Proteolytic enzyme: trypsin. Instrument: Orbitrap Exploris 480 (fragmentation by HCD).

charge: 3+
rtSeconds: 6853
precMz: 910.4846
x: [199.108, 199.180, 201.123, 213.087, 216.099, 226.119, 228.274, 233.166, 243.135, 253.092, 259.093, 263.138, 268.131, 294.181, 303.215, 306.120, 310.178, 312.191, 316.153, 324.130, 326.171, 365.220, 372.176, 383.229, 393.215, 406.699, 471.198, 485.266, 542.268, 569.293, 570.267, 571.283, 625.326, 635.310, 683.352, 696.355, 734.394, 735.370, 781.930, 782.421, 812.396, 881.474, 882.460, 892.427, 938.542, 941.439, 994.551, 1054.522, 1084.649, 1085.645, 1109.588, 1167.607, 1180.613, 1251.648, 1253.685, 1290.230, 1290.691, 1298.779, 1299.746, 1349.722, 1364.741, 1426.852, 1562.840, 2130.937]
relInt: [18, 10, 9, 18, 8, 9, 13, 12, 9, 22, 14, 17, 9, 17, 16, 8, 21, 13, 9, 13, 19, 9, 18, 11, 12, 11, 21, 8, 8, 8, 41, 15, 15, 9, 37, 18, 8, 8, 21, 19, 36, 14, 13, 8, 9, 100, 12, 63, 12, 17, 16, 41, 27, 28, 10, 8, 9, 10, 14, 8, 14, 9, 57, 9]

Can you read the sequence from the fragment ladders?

The precursor, m/z 910.4846 with charge state 3+, has neutral mass 2728.432 Da.

y ladder (C-terminus first), start = water + proton (19.018):
y2 310.178: +291.160 = tentatively K + Y, order unknown
y ion 625.326: +315.148 = a gap of unknown composition
y ion 696.355: +71.029 = A
y ion 881.474: +185.119 = K(+57.02)
y ion 994.551: +113.077 = L/I
y ion 1109.588: +115.037 = D
y ion 1180.613: +71.025 = A
y ion 1251.648: +71.035 = A
y ion 1364.741: +113.093 = L/I
y ion 1562.840: +198.099 = tentatively P + T, order unknown
MH+ minus the last y ion: 1166.60 = a gap of unknown composition

b ions in order from the N-terminus, measured from a proton (1.007):
b2 253.092: +252.085 = tentatively D + H, order unknown
b3 324.130: +71.038 = A
b4 471.198: +147.068 = F
b5 570.267: +99.069 = V
b6 683.352: +113.085 = L/I
b7 812.396: +129.044 = E
b8 941.439: +129.043 = E
b9 1054.522: +113.083 = L/I
b10 1167.607: +113.085 = L/I

Together the steps give [gap 252.085]AFVLEELL[gap 198.099]LAADLK[Carbamidomethyl]A[gap 315.148][gap 291.160], with each open stretch written as its mass. Read L as L or I.

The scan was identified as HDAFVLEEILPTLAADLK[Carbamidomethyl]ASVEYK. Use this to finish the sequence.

- HD: calculated 252.086, observed 252.085
- PT: calculated 198.100, observed 198.099
- SVE: calculated 315.143, observed 315.148
- YK: calculated 291.158, observed 291.160
Total: 2728.432 Da calculated, 2728.432 Da from the precursor.

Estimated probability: 0.90
Fragment matches:
199.108 internal PT
243.135 internal LE
253.092 b2
259.093 internal EE
294.181 internal LPT-H2O
306.120 b3-H2O
310.178 y2
312.191 internal LPT
324.130 b3
372.176 internal LEE
383.229 internal PTLA
406.699 b7(2+)
471.198 b4
569.293 internal PTLAAD
570.267 b5
625.326 y5
683.352 b6
696.355 y6
781.930 y14(2+)
812.396 b7
881.474 y7
941.439 b8
994.551 y8
1054.522 b9
1109.588 y9
1167.607 b10
1180.613 y10
1251.648 y11
1364.741 y12
1562.840 y14